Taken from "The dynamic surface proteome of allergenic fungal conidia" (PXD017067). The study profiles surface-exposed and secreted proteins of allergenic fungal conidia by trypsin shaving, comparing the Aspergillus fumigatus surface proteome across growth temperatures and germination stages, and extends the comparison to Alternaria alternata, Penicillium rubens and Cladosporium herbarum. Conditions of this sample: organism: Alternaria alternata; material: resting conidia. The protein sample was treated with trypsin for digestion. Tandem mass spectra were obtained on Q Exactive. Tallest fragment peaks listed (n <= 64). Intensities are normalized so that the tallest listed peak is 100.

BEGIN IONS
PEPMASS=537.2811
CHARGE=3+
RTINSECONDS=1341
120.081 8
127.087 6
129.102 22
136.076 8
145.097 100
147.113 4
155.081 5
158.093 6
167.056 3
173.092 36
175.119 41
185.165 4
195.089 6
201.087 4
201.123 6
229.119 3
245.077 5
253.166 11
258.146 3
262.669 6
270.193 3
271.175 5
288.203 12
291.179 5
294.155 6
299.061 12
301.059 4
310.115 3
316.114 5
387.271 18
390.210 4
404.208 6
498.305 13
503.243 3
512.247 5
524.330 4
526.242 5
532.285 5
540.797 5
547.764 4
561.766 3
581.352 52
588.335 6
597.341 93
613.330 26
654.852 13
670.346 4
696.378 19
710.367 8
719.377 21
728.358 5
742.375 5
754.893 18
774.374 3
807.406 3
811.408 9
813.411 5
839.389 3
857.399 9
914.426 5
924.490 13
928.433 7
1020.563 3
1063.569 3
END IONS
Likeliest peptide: TAEDIRIDDGHVLR
Match confidence: 99%
Competing matches: nothing close
Precursor error: -0.3 ppm
Matched intensity: 74%
Bonds covered: 13 of 13
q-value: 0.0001
Residues whose order the peaks leave open: none
Ions assigned: 145.097 is a2, 155.081 is b2-H2O, 158.093 is y1-NH3, 173.092 is b2, 175.119 is y1, 195.089 is GH internal, 201.087 is AE internal, 201.123 is DI-CO internal, 229.119 is DI internal, 245.077 is ED internal, 262.669 is y4^2, 270.193 is y2-H2O, 271.175 is y2-NH3, 288.203 is y2, 291.179 is y5^2, 294.155 is GHV internal, 310.115 is DGH internal, 316.114 is AED internal, 387.271 is y3, 498.305 is DIRI internal, 524.330 is y4, 532.285 is y9-NH3^2, 540.797 is y9^2, 581.352 is y5, 588.335 is y10-H2O^2, 597.341 is y10^2, 654.852 is y11^2, 696.378 is y6, 710.367 is y12-H2O^2, 719.377 is y12^2, 754.893 is y13^2, 811.408 is y7, 924.490 is y8, 1063.569 is y9-NH3